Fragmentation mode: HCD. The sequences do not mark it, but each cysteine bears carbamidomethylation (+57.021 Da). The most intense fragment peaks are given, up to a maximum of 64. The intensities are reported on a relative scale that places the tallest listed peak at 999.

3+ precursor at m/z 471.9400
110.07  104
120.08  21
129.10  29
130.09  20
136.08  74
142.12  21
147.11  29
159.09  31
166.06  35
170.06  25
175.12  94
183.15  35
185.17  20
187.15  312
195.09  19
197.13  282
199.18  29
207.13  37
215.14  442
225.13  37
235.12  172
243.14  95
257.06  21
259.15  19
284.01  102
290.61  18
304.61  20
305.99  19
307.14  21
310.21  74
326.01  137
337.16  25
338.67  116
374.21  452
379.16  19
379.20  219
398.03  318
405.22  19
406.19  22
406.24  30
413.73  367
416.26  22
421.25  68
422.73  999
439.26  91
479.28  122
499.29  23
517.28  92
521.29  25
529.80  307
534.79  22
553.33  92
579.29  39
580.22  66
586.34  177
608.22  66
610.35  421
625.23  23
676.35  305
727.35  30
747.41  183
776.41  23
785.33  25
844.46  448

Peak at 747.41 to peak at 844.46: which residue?
The spacing of 97.05 matches proline (P), whose residue mass is 97.05.

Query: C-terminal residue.
Arginine, R.

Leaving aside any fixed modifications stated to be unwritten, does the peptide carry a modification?
No, there is none to report.

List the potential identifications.
ELITLPHGHQLR (99%)

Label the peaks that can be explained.
175.12 → y1
416.26 → y3
553.33 → y4
610.35 → y5
747.41 → y6
374.21 → y6++
844.46 → y7
422.73 → y7++
479.28 → y8++
529.80 → y9++
586.34 → y10++
243.14 → b2
225.13 → b2-H2O
439.26 → b4-H2O
215.14 → a2
195.09 → int. HG
207.13 → int. PH-CO
235.12 → int. PH
110.07 → H immonium

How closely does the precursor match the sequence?
The error is +6.6 ppm, given a calculated m/z of 471.9369.

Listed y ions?
y1, y3, y4, y5, y6, y7, y8, y9 and y10.

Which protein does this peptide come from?
Breast cancer anti-estrogen resistance protein 3 (BCAR3, O75815), residues 584 to 595.

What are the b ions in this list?
b2.